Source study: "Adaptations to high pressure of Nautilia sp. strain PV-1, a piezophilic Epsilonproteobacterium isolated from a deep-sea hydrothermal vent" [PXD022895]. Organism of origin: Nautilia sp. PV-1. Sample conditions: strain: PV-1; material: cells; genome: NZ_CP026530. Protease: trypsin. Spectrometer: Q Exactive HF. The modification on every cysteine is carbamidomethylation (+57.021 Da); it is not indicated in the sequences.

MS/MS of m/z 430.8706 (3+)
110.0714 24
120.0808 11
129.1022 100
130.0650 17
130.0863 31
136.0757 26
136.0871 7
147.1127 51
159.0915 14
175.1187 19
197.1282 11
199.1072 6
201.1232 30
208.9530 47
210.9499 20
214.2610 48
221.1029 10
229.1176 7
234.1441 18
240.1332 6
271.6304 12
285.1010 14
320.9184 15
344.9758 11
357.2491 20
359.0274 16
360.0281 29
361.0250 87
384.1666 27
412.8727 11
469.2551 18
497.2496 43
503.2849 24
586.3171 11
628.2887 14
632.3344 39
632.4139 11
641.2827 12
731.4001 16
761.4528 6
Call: HM(ox)VWAM(ox)ADAVK - firm
PTMs: oxidation on M2 and oxidation on M6 | Monoisotopic mass: 1289.5897 Da | Precursor mass error: +0.2 ppm | Matched intensity: 34% | Bonds covered: 5 of 10 | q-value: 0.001 | Protein: Rubrerythrin subfamily (NAMH_1225, B9L5I0) | Order taken from the database: H1-M2, W4-A5, A7-V10
Peaks accounted for: 147.1127 [y1], 503.2849 [y5], 285.1010 [b2], 384.1666 [b3], 641.2827 [b5], 129.1022 [y1-H2O], 130.0863 [y1-NH3], 586.3171 [y6-CH4SO], 221.1029 [b2-CH4SO], 110.0714 [immonium H], 159.0915 [immonium W]